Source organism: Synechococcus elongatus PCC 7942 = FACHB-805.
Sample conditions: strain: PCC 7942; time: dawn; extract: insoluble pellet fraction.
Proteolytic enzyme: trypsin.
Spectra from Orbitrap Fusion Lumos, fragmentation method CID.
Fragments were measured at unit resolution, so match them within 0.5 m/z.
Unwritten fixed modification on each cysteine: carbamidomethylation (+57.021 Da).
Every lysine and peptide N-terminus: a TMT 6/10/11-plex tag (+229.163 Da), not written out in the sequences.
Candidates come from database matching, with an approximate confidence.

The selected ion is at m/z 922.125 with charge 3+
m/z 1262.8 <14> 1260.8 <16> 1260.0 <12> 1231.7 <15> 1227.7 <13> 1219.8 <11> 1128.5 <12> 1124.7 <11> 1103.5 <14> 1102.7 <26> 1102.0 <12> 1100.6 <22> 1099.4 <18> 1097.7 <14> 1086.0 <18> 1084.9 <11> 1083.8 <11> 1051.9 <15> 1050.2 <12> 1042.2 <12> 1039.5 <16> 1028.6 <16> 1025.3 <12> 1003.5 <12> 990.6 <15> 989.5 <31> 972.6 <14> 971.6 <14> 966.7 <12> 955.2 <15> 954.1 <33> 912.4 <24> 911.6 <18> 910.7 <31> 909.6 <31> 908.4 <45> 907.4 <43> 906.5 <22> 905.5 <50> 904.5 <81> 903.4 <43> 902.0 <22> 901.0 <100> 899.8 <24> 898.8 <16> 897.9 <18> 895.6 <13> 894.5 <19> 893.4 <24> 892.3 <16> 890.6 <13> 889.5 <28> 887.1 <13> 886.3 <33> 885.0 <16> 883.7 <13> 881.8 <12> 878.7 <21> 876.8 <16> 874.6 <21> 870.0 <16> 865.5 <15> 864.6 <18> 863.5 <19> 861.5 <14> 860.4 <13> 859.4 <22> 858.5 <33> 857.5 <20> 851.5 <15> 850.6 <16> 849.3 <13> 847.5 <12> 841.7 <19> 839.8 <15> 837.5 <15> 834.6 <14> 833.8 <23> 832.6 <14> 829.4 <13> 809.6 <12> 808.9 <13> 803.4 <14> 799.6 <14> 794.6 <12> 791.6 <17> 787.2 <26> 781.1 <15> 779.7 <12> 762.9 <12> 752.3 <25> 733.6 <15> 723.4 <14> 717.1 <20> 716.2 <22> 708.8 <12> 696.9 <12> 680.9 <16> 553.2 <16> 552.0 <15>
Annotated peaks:
553.2,y5
858.5,y8 +ASM[Oxidation]
971.6,y9 +L
1262.8,y11 +YQ
803.4,b6
874.6,b7 +A
1102.7,b9 +DI
1231.7,b10 +E
954.1,b16++
989.5,b8 or b17++
859.4,y8 iso1
1103.5,b9 iso1
Proposed peptide: GPNYAAADIEEAAYQLASM[Oxidation]GLHAR (confidence 0.90)
PTMs: oxidation on M19
Neutral mass: 2763.353 Da
Order taken from the database: G1-A6, D8-I9, E11-A13, Y14-Q15, A17-M19, G20-R24